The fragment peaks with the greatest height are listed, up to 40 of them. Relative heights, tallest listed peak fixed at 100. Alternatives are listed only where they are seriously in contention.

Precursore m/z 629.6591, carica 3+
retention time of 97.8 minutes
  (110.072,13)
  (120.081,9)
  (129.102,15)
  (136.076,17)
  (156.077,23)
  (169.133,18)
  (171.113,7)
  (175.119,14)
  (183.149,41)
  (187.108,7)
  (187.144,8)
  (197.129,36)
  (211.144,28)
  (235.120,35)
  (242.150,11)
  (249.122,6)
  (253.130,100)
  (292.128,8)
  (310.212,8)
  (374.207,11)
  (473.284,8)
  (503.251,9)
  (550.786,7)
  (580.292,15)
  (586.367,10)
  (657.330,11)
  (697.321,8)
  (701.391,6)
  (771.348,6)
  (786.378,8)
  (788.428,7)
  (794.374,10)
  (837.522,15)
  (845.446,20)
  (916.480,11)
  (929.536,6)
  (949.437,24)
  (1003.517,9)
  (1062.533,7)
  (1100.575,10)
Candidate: IGAIAMTEPSAGSDLQGIR [0.99]
Monoisotopic mass: 1885.9568 Da; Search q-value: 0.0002; Observed mass: 1885.955 Da
Peak identities: 171.113 = b2, 175.119 = y1, 242.150 = b3, 473.284 = y4, 550.786 = y11++, 586.367 = y5, 701.391 = y6, 788.428 = y7, 845.446 = y8, 916.480 = y9, 1003.517 = y10, 1100.575 = y11

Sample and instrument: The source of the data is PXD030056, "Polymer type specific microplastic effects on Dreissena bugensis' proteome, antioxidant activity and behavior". The material is from Dreissena rostriformis bugensis. Experimental condition: material: digestive gland. Protein cleavage by trypsin. Which instrument? Q Exactive HF-X.